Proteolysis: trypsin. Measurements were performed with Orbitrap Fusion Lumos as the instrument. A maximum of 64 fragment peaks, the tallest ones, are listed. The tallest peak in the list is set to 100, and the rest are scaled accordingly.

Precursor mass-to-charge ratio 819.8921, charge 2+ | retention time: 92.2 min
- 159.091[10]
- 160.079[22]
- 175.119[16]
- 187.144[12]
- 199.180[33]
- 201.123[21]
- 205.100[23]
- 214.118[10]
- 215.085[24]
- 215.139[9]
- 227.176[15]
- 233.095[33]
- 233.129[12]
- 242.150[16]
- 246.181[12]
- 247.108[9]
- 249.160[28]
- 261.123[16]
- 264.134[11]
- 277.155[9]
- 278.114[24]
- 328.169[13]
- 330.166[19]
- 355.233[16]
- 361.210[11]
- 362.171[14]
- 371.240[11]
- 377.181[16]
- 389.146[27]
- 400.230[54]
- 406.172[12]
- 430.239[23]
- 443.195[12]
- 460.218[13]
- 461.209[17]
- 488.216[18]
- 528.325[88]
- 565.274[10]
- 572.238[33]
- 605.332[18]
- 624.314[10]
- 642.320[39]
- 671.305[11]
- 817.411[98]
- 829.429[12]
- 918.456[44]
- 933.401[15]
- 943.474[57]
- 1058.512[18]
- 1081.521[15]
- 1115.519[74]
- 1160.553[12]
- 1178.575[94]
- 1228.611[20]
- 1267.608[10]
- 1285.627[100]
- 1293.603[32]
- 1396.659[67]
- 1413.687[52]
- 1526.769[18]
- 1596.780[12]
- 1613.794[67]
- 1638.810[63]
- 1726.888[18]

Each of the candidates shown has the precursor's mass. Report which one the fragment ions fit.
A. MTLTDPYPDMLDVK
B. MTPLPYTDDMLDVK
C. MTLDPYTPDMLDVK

Answer: C
Matched b and y ions stand at 6 for A, 4 for B and 10 for C.

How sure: secure
Matched peaks: {"205.100": "a2", "215.085": "b2-H2O", "233.095": "b2", "246.181": "y2", "328.169": "b3-H2O", "330.166": "internal TLD", "361.210": "y3", "362.171": "internal PYT", "443.195": "b4-H2O", "461.209": "b4", "572.238": "internal PDMLD", "605.332": "y5", "671.305": "internal PDMLDV", "817.411": "y7", "918.456": "y8", "1081.521": "y9", "1178.575": "y10", "1293.603": "y11"}
Looks chimeric with: ILQYNVISIQGLGDNWDKPQR, charge 3, m/z 819.77; its peaks: y1 175.119, b2 227.176, b3 355.233, y3 400.230, y4 528.325, y6 829.429, y7 943.474, y9 1115.519, y10 1228.611, y11 1285.627, y12 1413.687, y13 1526.769, y14 1613.794, y15 1726.888